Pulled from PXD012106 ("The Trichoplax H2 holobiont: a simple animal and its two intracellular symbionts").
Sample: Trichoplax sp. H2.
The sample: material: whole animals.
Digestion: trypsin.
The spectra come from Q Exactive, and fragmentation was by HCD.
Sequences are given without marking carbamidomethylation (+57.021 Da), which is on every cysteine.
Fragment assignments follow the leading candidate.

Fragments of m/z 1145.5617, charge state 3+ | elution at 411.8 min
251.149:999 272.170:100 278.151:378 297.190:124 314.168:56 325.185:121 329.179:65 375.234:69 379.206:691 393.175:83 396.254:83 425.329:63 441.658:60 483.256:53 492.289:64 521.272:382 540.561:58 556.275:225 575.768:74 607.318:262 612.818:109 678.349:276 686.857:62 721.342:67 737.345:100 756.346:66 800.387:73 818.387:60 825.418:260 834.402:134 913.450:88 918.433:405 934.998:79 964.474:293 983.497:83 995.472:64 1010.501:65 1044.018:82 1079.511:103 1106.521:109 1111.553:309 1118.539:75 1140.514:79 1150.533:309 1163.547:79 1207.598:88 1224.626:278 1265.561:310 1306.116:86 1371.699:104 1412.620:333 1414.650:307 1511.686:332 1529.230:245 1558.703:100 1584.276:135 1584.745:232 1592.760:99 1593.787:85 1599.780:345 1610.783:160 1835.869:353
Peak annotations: 278.15 is y2 +MK, 393.18 is y3 +D, 521.27 is y4 +K, 737.35 is y6 +TD, 964.47 is y8 +NL, 1079.51 is y9 +D, 1150.53 is y10 +A, 575.77 is y10(2+), 1265.56 is y11 +D, 1412.62 is y12 +F, 1511.69 is y13 +V, 756.35 is y13(2+), 1610.78 is y14 +V, 1835.87 is y17 +PGA, 918.43 is y17(2+), 1414.65 is y27(2+), 1592.76 is y30(2+) +QLD, 251.15 is b2 +IH, 379.21 is b3 +Q, 492.29 is b4 +L, 607.32 is b5 +D, 678.35 is b6 +A, 825.42 is b7 +F, 983.50 is b9 +SA, 1111.55 is b10 +Q, 556.28 is b10(2+), 1224.63 is b11 +L, 612.82 is b11(2+), 1371.70 is b12 +F, 1599.78 is b15 +GGN, 800.39 is b15(2+), 995.47 is y19-NH3(2+), 1207.60 is b11-NH3, 325.19 is int PGAV, 329.18 is int NLT
Sequences that fit: {"IHQLDAFSAQLFGGNPGAVVFDADNLTDKDMK": "high, 99%"}
Modifications: none | Formula: C152H232N40O49S | Intensity explained: 77% | Cleavages seen: 22 of 31 | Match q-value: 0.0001